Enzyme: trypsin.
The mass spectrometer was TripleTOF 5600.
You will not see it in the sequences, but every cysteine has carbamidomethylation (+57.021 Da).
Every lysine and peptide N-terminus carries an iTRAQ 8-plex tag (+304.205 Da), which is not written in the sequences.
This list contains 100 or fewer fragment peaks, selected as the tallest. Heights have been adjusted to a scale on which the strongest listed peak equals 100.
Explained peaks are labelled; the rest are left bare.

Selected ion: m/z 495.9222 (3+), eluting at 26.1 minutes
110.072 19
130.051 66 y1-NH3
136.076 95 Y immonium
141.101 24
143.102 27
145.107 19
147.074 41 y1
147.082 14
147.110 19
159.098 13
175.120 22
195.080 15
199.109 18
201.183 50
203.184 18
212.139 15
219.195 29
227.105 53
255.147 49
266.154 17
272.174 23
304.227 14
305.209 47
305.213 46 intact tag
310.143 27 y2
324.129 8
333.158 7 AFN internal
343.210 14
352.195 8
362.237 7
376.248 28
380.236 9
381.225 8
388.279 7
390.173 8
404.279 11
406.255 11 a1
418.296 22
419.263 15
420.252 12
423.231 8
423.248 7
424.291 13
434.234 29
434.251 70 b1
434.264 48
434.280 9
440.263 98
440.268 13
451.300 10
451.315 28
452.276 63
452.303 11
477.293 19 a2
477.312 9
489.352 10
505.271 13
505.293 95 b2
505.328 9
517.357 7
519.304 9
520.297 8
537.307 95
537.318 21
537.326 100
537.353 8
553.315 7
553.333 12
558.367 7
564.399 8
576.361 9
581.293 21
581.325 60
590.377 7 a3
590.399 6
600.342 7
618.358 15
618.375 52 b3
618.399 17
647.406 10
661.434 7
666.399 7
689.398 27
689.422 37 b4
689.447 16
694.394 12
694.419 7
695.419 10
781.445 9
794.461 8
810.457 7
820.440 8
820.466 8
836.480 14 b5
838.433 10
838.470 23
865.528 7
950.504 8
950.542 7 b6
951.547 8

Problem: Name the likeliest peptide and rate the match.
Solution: EALAFNPEYQ (99%)

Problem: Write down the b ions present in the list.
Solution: b1, b2, b3, b4, b5 and b6.

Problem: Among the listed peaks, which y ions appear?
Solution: y1 and y2.

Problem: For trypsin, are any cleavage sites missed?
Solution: No, none.